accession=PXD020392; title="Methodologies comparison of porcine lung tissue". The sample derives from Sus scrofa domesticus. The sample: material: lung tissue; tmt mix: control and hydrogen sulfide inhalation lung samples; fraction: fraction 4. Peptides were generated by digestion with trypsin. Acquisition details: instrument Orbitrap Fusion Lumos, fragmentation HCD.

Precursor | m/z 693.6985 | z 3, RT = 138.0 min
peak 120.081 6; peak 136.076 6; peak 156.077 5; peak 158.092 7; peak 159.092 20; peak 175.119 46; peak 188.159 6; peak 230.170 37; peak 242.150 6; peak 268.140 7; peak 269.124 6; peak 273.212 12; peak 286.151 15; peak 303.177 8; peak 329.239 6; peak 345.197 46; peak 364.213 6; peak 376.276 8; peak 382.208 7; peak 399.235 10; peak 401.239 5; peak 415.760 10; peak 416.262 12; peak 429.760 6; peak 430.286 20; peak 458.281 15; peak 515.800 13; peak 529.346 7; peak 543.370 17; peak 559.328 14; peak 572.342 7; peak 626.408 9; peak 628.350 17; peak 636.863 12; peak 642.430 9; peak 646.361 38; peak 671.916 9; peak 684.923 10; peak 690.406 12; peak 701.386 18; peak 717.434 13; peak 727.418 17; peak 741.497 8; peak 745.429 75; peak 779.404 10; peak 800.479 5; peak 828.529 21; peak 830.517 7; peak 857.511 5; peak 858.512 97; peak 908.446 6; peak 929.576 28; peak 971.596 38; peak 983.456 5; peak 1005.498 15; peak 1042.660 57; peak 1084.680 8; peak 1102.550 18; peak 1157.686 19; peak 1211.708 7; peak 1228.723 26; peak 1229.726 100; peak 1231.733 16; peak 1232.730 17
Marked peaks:
136.076 → immonium Y
158.092 → y1-NH3
159.092 → immonium W
175.119 → y1
230.170 → whole tag
329.239 → b1
430.286 → b2
543.370 → b3
626.408 → b4-CH4SO
690.406 → b4
779.404 → y7
908.446 → y8
1005.498 → y9
1102.550 → y10
Peptide candidates:
* [TMT6plex]-VTIM[Oxidation]WTPPESPVTGYR (99%)
Mods: a TMT 6/10/11-plex tag on the N-terminus and oxidation on M4; Error: +1.3 ppm; Share of listed intensity explained: 20%; Bonds covered: 9 of 15
Likely interfering peptide: [TMT6plex]-DLTSVLILQR [z=2] - y2 303.177, y3 416.262, b2 458.281, y4 529.346, b3 559.328, y5 642.430, b4 646.361, y6 741.497, b5 745.429, y7 828.529, b6 858.512, y8 929.576, b7 971.596, y9 1042.660, b8 1084.680